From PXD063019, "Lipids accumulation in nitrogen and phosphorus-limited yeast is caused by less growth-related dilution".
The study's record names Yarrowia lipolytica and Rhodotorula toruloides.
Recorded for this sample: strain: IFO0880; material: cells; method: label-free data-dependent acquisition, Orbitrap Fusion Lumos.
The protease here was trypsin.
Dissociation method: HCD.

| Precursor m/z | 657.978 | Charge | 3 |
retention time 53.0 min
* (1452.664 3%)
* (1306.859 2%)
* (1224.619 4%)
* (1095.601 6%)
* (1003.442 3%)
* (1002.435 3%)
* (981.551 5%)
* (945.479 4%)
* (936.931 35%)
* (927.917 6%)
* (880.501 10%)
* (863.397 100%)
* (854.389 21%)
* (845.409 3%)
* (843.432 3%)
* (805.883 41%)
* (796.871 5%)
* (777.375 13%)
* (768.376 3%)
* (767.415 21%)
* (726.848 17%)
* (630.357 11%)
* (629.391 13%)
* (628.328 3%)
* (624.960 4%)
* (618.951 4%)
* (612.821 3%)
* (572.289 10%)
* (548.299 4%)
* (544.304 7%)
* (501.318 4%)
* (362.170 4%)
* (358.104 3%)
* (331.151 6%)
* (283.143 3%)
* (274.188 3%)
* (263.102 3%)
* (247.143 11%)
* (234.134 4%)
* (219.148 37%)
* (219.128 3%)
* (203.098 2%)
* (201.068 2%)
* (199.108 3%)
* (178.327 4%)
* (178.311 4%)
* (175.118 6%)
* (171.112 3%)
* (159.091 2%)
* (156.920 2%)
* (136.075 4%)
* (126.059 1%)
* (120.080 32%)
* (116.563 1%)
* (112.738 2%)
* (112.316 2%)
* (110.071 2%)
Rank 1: VFDGTC(+125.05)ENTLHEQVVR
ID confidence: 99%
Lower-ranked matches: none
Chemical formula: C84H130N24O29S | Calculated mass: 1970.9156 Da | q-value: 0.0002 | Order not shown by the fragments: Q13-V14
Interpreted peaks:
863.40: y14 2+
805.88: y13 2+
219.15: a2
936.93: y15 2+
120.08: imm F
854.39: y14-H2O 2+
767.42: y6
726.85: y11 2+
777.38: y12 2+
630.36: y5
247.14: b2
880.50: y7
175.12: y1
1095.60: y9
927.92: y15-H2O 2+
981.55: y8
796.87: y13-H2O 2+
624.96: y15 3+
1224.62: y10
362.17: b3
548.30: y9 2+
501.32: y4
612.82: y10 2+
263.10: int FD
768.38: y12-H2O 2+
274.19: y2
110.07: imm H